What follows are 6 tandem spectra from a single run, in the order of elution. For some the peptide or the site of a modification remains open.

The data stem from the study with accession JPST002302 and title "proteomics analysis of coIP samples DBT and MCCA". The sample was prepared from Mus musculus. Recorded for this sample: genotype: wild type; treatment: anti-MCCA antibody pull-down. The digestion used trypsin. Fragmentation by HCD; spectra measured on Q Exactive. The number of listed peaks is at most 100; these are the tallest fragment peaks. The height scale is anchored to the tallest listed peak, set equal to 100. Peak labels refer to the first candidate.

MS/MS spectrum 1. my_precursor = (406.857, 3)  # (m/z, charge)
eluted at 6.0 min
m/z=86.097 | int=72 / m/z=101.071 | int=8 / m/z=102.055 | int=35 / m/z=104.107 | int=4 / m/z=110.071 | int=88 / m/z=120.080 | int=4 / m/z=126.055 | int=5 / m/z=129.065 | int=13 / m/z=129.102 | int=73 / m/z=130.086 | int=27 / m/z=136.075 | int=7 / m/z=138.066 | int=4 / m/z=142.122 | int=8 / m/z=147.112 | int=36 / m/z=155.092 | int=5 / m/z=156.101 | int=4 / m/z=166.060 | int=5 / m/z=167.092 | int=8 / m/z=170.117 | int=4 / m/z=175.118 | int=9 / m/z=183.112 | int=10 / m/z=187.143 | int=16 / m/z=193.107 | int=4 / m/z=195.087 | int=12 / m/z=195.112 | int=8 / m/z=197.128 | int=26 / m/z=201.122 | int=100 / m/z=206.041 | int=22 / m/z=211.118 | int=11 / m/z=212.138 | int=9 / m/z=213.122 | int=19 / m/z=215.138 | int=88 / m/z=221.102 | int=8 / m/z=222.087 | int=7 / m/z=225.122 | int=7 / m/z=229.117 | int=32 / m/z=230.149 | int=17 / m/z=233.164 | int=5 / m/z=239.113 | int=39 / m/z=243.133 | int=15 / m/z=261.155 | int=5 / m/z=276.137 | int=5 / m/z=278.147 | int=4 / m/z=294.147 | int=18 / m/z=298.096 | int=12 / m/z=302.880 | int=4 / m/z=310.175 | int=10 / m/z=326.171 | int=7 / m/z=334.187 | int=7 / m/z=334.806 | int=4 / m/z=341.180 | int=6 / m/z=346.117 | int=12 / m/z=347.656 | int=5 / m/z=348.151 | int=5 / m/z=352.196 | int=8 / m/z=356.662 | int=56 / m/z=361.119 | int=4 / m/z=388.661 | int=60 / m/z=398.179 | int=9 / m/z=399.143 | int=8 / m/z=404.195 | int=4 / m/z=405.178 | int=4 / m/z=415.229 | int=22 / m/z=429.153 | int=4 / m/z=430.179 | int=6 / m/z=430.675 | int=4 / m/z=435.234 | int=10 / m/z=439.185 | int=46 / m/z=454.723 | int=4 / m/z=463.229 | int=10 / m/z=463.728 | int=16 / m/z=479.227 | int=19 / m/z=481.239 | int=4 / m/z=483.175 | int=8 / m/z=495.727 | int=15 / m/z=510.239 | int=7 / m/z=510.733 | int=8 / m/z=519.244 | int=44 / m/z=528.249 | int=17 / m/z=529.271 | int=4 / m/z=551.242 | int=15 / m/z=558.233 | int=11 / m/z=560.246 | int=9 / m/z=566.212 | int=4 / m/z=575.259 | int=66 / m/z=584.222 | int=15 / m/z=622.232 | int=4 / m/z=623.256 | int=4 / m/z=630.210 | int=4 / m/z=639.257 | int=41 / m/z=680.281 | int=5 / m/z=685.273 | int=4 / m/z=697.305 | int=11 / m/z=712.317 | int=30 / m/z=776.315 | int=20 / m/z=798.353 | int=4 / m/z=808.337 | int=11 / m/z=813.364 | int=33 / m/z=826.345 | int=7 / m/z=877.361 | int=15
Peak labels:
* 147.112 = y1+
* 294.147 = y2+
* 479.227 = y4+
* 639.257 = y5+
* 776.315 = y6+
* 388.661 = y6++
* 877.361 = y7+
* 439.185 = y7++
* 495.727 = y8++
* 560.246 = y9++
* 229.117 = b2+
* 129.102 = y1-H2O+
* 130.086 = y1-NH3+
* 230.149 = y2-CH4SO+
* 276.137 = y2-H2O+
* 404.195 = y3-H2O+
* 405.178 = y3-NH3+
* 415.229 = y4-CH4SO+
* 575.259 = y5-CH4SO+
* 622.232 = y5-NH3+
* 712.317 = y6-CH4SO+
* 356.662 = y6-CH4SO++
* 813.364 = y7-CH4SO+
* 430.179 = y7-H2O++
* 430.675 = y7-NH3++
* 463.728 = y8-CH4SO++
* 528.249 = y9-CH4SO++
* 551.242 = y9-H2O++
* 201.122 = a2+
* 334.187 = ITH-H2O internal
* 346.117 = C[Carbamidomethyl]GQ internal
* 352.196 = ITH internal
* 399.143 = THC[Carbamidomethyl] internal
* 481.239 = EITH internal
* 483.175 = HC[Carbamidomethyl]GQ internal
* 86.097 = immonium L/I
* 101.071 = immonium Q
* 102.055 = immonium E
* 110.071 = immonium H
Candidate sequences:
* VEITHC[Carbamidomethyl]GQM[Oxidation]K [confident]
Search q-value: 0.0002; Species: Mus musculus

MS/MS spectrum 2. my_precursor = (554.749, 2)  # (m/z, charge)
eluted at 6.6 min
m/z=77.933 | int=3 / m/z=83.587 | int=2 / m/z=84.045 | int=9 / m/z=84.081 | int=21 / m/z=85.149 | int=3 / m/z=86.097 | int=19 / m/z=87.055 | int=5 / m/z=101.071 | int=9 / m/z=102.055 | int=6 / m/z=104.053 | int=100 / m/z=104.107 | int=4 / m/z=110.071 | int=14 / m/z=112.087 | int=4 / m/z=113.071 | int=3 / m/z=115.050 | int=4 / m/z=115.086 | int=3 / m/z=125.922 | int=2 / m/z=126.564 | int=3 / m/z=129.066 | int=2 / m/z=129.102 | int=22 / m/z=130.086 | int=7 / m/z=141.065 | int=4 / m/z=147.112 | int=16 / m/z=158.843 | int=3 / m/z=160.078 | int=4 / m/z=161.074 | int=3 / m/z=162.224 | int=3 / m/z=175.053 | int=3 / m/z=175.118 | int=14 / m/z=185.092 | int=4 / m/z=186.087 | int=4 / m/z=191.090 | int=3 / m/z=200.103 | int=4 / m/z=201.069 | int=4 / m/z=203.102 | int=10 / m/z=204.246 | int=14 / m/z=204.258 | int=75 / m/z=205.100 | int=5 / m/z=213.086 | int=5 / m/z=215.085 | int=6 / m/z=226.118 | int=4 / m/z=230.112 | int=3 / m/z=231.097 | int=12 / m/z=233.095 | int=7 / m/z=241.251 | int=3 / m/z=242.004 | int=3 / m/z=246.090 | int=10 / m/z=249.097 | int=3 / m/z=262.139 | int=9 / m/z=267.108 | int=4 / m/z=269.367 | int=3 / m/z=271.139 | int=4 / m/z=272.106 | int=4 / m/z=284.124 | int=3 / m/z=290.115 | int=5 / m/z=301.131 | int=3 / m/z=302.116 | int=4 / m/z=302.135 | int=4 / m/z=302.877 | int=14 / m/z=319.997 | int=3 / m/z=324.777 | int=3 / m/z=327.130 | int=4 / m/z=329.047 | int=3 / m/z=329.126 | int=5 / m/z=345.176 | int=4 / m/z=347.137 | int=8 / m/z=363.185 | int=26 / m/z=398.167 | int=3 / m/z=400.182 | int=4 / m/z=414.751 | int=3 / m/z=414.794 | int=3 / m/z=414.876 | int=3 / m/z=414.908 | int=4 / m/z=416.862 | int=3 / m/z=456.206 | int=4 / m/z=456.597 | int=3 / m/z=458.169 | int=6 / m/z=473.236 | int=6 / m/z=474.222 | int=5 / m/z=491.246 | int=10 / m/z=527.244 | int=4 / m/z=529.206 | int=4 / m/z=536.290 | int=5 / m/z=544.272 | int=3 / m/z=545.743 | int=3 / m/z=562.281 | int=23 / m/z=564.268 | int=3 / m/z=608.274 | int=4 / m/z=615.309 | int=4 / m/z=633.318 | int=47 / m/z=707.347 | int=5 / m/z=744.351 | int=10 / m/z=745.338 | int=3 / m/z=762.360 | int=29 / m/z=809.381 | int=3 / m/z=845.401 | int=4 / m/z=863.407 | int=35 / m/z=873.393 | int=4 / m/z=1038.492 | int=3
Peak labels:
* 147.112 = y1+
* 262.139 = y2+
* 363.185 = y3+
* 491.246 = y4+
* 562.281 = y5+
* 633.318 = y6+
* 762.360 = y7+
* 863.407 = y8+
* 115.050 = b2+
* 246.090 = b3+
* 347.137 = b4+
* 129.102 = y1-H2O+
* 130.086 = y1-NH3+
* 345.176 = y3-H2O+
* 473.236 = y4-H2O+
* 474.222 = y4-NH3+
* 544.272 = y5-H2O+
* 615.309 = y6-H2O+
* 744.351 = y7-H2O+
* 745.338 = y7-NH3+
* 845.401 = y8-H2O+
* 329.126 = b4-H2O+
* 458.169 = b5-H2O+
* 529.206 = b6-H2O+
* 87.055 = a2+
* 545.743 = p-H2O++
* 200.103 = AQ internal
* 203.102 = TE-CO internal
* 205.100 = MT-CO internal
* 213.086 = TE-H2O internal
* 215.085 = MT-H2O internal
* 230.112 = QT internal
* 231.097 = TE internal
* 233.095 = MT internal
* 271.139 = AAQ internal
* 272.106 = GMT-H2O internal
* 284.124 = TEA-H2O internal
* 290.115 = GMT internal
* 302.135 = TEA internal
* 400.182 = EAAQ internal
* 84.045 = immonium E-H2O
* 84.081 = immonium K-NH3
* 101.071 = immonium Q
* 102.055 = immonium E
* 104.053 = immonium M
Candidate sequences:
* GGMTEAAQTDK [confident]
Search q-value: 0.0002; Species: Mus musculus

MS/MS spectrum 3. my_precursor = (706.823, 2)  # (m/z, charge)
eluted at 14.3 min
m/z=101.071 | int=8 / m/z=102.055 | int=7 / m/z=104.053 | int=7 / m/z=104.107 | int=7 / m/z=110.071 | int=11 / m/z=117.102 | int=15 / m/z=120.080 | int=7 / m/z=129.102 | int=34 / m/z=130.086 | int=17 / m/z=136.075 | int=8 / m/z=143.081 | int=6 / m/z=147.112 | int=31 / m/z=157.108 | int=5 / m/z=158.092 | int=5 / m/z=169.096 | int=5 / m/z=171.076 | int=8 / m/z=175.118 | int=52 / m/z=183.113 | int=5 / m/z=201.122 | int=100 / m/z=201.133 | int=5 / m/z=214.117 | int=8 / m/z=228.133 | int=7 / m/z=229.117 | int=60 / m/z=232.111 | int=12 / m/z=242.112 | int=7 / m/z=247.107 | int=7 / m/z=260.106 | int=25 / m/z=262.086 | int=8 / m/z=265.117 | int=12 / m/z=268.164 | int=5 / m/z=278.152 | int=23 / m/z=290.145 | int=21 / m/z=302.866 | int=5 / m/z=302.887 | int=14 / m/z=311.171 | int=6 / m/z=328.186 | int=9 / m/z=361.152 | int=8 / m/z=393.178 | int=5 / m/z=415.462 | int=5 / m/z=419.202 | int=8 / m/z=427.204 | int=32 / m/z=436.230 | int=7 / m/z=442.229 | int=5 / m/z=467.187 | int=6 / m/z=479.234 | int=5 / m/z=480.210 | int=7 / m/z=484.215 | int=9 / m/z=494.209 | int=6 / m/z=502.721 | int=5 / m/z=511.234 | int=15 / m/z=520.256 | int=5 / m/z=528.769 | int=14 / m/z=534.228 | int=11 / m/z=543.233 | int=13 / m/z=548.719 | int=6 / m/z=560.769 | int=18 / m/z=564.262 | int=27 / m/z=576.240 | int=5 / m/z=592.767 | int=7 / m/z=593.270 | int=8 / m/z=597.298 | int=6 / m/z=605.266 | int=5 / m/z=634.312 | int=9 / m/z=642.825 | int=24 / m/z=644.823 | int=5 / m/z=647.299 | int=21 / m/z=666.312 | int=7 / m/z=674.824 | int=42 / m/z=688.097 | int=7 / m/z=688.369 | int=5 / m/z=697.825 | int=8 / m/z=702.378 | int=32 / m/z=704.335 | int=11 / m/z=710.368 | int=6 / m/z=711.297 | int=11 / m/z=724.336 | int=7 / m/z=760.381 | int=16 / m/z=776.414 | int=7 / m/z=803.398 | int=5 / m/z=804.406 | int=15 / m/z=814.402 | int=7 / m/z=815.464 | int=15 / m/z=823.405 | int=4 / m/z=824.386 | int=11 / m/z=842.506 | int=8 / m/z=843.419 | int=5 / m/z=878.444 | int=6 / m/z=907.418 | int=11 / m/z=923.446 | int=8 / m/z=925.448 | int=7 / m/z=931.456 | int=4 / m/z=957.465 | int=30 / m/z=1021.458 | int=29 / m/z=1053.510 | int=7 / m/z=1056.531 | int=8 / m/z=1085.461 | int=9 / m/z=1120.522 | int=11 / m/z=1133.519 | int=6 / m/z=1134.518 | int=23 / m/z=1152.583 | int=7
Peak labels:
* 175.118 = y1+
* 290.145 = y2+
* 427.204 = y3+
* 564.262 = y4+
* 711.297 = y5+
* 824.386 = y6+
* 1085.461 = y8+
* 543.233 = y8++
* 592.767 = y9++
* 229.117 = b2+
* 328.186 = b3+
* 442.229 = b4+
* 157.108 = y1-H2O+
* 158.092 = y1-NH3+
* 647.299 = y5-CH4SO+
* 760.381 = y6-CH4SO+
* 907.418 = y7-CH4SO+
* 1021.458 = y8-CH4SO+
* 511.234 = y8-CH4SO++
* 534.228 = y8-H2O++
* 1120.522 = y9-CH4SO+
* 560.769 = y9-CH4SO++
* 201.122 = a2+
* 674.824 = p-CH4SO++
* 361.152 = VNM[Oxidation] internal
* 104.053 = immonium M
* 110.071 = immonium H
* 593.270 = y9++ isotope
Candidate sequences:
* DIVNM[Oxidation]LM[Oxidation]HHDR [confident]
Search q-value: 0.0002

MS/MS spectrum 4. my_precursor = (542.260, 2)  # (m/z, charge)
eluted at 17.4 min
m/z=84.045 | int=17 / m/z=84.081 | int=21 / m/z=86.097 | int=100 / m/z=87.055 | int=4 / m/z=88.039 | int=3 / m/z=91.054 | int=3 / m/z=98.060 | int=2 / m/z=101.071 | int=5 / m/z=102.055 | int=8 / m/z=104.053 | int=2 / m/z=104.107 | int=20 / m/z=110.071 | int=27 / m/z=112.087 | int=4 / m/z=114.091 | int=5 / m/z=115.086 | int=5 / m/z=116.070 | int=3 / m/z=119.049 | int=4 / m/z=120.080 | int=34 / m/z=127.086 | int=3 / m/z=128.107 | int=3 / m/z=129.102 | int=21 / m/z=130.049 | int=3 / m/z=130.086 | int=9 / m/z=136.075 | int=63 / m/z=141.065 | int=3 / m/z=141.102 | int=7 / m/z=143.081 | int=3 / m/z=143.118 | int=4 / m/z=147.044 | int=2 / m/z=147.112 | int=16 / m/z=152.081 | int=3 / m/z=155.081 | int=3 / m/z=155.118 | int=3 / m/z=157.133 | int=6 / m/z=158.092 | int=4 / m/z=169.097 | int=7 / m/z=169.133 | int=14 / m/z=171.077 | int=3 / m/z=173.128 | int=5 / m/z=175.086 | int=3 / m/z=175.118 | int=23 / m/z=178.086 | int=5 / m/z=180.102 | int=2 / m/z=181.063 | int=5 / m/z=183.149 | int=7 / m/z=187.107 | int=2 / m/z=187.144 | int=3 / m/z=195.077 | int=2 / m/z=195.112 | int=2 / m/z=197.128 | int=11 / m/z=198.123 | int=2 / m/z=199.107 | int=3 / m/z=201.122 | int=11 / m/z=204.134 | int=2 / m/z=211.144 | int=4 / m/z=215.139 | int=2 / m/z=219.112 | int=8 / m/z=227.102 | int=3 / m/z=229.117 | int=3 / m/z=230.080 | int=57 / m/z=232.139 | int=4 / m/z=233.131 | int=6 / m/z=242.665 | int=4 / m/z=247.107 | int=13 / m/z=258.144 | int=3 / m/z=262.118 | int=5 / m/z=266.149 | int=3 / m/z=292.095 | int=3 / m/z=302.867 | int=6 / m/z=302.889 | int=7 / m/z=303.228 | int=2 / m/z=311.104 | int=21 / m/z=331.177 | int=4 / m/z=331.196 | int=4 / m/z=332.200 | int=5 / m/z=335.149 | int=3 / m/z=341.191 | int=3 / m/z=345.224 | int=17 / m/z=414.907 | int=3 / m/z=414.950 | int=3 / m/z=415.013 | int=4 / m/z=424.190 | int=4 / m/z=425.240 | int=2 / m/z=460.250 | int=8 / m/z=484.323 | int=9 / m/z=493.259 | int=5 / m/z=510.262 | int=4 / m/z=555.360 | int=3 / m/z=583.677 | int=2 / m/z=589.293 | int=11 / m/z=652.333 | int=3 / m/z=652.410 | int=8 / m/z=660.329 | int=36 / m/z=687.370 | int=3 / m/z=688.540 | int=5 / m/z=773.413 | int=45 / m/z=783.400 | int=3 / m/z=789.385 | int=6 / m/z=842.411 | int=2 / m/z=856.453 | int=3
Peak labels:
* 175.118 = y1+
* 232.139 = y2+
* 345.224 = y3+
* 460.250 = y4+
* 589.293 = y5+
* 660.329 = y6+
* 773.413 = y7+
* 311.104 = b2+
* 424.190 = b3+
* 158.092 = y1-NH3+
* 856.453 = y8-CH4SO+
* 247.107 = b2-CH4SO+
* 510.262 = p-CH4SO++
* 84.045 = immonium E-H2O
* 86.097 = immonium L/I
* 88.039 = immonium D
* 102.055 = immonium E
* 104.053 = immonium M
* 112.087 = immonium R-NH3
* 136.075 = immonium Y
Candidate sequences:
* YM[Oxidation]IAEDLGR [confident]
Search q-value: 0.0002; Species: Mus musculus

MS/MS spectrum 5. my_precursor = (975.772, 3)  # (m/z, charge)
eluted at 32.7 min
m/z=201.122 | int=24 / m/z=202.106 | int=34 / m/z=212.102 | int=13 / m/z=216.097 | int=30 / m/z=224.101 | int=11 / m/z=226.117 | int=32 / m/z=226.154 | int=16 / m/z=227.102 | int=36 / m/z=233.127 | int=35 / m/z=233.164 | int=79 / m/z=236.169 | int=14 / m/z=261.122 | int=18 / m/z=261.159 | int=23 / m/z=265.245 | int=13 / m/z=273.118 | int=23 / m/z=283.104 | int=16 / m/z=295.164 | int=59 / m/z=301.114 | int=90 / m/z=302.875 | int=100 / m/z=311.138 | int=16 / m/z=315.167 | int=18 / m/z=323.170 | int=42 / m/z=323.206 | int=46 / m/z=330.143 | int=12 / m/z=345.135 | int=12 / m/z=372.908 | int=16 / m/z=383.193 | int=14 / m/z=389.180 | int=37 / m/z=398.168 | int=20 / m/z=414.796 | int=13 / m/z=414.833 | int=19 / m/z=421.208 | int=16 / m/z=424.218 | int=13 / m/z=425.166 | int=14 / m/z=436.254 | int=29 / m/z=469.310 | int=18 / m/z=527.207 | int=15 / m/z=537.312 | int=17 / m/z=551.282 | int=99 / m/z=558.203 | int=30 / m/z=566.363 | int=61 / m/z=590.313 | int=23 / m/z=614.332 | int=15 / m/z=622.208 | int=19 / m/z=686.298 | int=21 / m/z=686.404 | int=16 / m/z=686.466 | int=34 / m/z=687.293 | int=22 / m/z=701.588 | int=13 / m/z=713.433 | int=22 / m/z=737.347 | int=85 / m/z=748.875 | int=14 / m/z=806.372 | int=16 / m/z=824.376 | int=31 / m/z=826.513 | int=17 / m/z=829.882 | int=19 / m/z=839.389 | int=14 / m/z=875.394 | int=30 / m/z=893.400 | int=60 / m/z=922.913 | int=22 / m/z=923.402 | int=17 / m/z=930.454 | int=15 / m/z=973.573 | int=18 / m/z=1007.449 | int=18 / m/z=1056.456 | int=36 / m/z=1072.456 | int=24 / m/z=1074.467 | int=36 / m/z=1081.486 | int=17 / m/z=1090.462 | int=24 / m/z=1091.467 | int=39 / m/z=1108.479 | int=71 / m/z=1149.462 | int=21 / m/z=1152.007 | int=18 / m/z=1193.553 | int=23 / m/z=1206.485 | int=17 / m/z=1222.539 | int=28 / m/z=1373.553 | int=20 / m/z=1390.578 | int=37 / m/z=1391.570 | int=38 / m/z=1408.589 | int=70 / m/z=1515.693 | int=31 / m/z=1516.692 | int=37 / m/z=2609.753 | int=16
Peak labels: nothing assigned
Candidate sequences: no confident match

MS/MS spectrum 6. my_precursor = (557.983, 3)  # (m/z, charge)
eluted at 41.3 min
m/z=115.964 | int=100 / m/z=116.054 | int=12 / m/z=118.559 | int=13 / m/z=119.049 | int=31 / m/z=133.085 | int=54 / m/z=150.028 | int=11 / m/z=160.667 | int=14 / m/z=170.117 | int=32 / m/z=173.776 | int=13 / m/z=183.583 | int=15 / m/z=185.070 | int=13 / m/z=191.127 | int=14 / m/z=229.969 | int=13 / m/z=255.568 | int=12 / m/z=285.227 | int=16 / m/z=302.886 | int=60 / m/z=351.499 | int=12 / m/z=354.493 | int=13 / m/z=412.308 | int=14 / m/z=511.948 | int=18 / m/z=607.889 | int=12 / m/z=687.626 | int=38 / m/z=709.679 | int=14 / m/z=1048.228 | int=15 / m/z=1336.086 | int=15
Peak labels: nothing assigned
Candidate sequences: not identified